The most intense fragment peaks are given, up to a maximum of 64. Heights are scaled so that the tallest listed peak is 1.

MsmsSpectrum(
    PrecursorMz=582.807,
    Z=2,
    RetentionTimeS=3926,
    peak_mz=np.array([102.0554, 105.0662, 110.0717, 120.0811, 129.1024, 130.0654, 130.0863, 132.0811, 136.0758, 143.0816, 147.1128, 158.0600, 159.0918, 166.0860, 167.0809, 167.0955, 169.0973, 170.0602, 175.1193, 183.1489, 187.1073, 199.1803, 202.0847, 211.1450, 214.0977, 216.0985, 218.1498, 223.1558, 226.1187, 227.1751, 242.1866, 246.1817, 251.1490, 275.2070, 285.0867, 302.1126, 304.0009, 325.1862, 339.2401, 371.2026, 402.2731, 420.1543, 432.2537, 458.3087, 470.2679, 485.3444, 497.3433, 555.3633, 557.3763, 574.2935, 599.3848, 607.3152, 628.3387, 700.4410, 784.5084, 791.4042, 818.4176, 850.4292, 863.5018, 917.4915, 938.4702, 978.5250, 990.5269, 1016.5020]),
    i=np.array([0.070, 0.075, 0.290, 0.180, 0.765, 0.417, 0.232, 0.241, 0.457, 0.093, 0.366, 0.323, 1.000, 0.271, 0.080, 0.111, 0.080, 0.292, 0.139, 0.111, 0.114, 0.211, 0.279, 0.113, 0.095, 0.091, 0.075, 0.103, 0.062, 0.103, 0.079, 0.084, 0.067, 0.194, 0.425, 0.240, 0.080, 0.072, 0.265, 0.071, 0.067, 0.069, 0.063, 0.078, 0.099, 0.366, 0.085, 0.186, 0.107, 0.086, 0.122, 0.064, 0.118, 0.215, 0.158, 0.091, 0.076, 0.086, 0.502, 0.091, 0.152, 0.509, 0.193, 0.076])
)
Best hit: WDYTNPLKK, very high, 99%
Mods: none; Calculated monoisotopic mass: 1163.5975 Da; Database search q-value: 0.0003; From protein: Outer-membrane lipoprotein carrier protein (lolA, A0AAI8MLD2); Protein positions: 59-67; Organism: Helicobacter cinaedi; Measured neutral mass: 1163.599 Da
Marked peaks:
  129.1024 y1-H2O
  130.0863 y1-NH3
  136.0758 imm Y
  147.1128 y1
  159.0918 imm W
  275.2070 y2
  302.1126 b2
  325.1862 internal NPL
  339.2401 internal PLK
  432.2537 y7²⁺
  485.3444 y4
  574.2935 precursor-NH3²⁺
  599.3848 y5
  700.4410 y6
  863.5018 y7
  978.5250 y8

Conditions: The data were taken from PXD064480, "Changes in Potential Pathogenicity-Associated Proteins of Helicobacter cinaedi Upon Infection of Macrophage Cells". Species sampled: Helicobacter cinaedi CCUG 18818 = ATCC BAA-847. Sample details: strain: ATCC BAA-847. The proteins had been digested by trypsin. Acquisition instrument: Q Exactive HF.